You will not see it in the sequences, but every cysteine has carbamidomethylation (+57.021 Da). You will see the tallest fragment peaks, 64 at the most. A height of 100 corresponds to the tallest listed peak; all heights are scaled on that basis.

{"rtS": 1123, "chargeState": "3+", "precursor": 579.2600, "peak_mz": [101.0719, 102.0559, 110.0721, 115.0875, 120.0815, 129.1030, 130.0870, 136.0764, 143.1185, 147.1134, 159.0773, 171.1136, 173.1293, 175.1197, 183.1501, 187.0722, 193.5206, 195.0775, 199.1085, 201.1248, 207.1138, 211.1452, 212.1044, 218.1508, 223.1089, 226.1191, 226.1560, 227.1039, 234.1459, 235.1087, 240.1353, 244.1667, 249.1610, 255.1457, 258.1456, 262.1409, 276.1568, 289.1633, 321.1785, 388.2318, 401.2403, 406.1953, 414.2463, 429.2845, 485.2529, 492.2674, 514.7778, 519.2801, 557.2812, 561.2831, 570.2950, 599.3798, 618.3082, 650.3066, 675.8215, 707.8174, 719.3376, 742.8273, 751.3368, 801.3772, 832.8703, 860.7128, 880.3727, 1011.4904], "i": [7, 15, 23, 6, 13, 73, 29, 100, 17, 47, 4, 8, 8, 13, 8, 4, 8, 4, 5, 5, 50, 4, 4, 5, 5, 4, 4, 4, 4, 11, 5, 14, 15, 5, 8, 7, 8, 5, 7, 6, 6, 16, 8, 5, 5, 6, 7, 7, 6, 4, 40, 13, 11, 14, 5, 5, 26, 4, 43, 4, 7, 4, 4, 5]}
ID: AYSDM(ox)REANYIGSDK
Reliability: 99%
Modifications: oxidation on M5; Molecular formula: C72H110N20O28S; Calculated monoisotopic mass: 1734.7519 Da; Error: +3.6 ppm; Matched intensity: 61%; Bond coverage: 8 of 14; Observed mass: 1734.758 Da; Order not shown by the fragments: M5-Y10, G12-S13
Peaks accounted for:
imm. Y: 136.0764
y1-H2O: 129.1030
a2: 207.1138
y1: 147.1134
y13²⁺: 751.3368
y1-NH3: 130.0870
y13-CH4SO²⁺: 719.3376
int IG-CO: 143.1185
y4: 406.1953
imm. E: 102.0559
y11²⁺: 650.3066
y11-CH4SO²⁺: 618.3082
b2: 235.1087
int IG: 171.1136
int IGS: 258.1456
y5: 519.2801
y2: 262.1409
y14²⁺: 832.8703
y12²⁺: 707.8174
int IGS-H2O: 240.1353
y12-CH4SO²⁺: 675.8215
y13-NH3²⁺: 742.8273

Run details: Source species: Homo sapiens. The sample: material: blood plasma; clinical group: obesity; extract: undepleted plasma digest. The proteins were cleaved with trypsin. Fragmentation was done with HCD.